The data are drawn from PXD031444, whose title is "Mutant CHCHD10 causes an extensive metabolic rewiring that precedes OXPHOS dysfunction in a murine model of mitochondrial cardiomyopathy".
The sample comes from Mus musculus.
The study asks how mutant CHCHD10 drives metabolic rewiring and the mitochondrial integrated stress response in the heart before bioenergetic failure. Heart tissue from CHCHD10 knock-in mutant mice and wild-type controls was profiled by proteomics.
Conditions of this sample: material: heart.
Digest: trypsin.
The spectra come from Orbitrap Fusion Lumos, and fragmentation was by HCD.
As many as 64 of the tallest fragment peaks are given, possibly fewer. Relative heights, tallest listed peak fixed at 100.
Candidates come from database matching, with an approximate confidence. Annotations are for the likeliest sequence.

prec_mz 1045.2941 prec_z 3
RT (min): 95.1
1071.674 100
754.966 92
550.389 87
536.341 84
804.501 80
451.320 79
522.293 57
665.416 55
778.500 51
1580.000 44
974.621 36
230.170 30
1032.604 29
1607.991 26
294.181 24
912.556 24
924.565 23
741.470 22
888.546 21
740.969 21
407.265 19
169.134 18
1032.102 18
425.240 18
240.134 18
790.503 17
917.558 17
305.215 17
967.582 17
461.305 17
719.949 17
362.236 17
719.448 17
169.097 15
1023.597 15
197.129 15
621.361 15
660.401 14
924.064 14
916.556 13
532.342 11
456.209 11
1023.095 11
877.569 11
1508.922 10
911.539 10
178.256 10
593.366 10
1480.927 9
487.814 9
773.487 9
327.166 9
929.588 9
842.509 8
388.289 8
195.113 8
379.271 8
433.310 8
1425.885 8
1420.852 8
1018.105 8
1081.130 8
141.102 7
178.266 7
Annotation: 141.102 (PA-CO internal); 169.097 (PA internal); 169.134 (VP-CO internal); 195.113 (PP internal); 197.129 (VP internal); 240.134 (PAA internal); 294.181 (PPV internal); 305.215 (cleaved tag); 327.166 (PAAS internal); 362.236 (b(1)); 407.265 (PPVL internal); 425.240 (PVLD internal); 433.310 (a(2)); 451.320 (y(1)); 456.209 (PAASE internal); 461.305 (b(2)); 487.814 (y(6)++); 522.293 (PPVLD internal); 532.342 (b(3)); 536.341 (y(7)++); 550.389 (y(2)); 621.361 (PPVLDV internal); 660.401 (b(5)); 665.416 (y(3)); 719.448 (b(12)++); 719.949 (b(12)++ isotope); 754.966 (b(13)++); 773.487 (b(6)); 778.500 (y(4)); 804.501 (b(14)++); 877.569 (y(5)); 888.546 (b(16)++); 912.556 (b(7)-NH3); 924.064 (b(17)++); 924.565 (b(17)++ isotope); 929.588 (b(7)); 967.582 (b(18)++); 974.621 (y(6)); 1023.095 (b(19)-H2O++); 1023.597 (b(19)-NH3++); 1032.102 (b(19)++); 1032.604 (b(19)++ isotope); 1071.674 (y(7)); 1420.852 (b(12)-NH3); 1480.927 (a(13)); 1508.922 (b(13)); 1580.000 (a(14)); 1607.991 (b(14))
Peptide candidates:
1. (tmtpro)-GVAGALRPLLQGAVPAASEPPVLDVK(tmtpro) [0.99]
Theoretical neutral mass: 3132.8520 Da; Mass error: +2.7 ppm; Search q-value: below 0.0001; Protein match: Cytochrome b-c1 complex subunit Rieske, mitochondrial (Uqcrfs1, Q9CR68); Location: 21-46; Protein's organism: Mus musculus; Observed mass: 3132.860 Da; Residues the ladder does not order: G4-A5, P8-G12, P15-A16